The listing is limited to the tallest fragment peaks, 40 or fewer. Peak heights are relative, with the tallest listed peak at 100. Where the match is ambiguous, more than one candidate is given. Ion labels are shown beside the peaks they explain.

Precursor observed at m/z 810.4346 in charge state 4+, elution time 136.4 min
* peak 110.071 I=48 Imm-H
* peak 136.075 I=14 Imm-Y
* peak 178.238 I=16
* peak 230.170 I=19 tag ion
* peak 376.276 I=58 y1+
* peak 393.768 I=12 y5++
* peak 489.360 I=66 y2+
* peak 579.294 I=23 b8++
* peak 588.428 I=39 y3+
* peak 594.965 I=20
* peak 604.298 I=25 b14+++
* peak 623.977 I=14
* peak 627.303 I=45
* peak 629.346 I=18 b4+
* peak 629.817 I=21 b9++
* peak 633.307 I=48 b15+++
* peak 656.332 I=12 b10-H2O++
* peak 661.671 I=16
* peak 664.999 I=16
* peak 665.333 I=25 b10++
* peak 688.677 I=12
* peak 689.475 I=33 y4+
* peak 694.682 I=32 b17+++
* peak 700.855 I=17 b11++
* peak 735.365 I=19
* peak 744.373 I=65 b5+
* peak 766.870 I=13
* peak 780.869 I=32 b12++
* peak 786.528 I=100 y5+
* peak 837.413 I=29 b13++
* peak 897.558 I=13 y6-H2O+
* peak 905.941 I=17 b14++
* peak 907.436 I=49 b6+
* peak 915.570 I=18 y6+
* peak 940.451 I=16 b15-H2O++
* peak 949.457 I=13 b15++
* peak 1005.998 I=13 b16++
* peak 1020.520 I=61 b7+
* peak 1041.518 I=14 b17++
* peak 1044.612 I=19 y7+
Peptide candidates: {"(tmt)-NVADDYIHTAAC(cam)LHSLALEEPTVIK(tmt)": "near certain"}
Modifications: a TMT 6/10/11-plex tag on the N-terminus, carbamidomethylation on C12 and a TMT 6/10/11-plex tag on K25 | Molecular formula: C138[13C]8H234N34[15N]2O44S | Calculated mass: 3237.7109 Da | Bonds covered: 21 of 24 | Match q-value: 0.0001 | Source protein: Sorting nexin 5 (SNX5, A0ABI7VXB1) | Taxon: Felis catus | Stretches of unproven order: N1-D4

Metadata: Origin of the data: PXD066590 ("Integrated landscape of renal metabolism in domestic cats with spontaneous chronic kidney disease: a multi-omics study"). Organism(s): Felis catus. Sample details: material: kidney medulla. The proteins underwent trypsin digestion. Analysis was carried out on Orbitrap Fusion Lumos.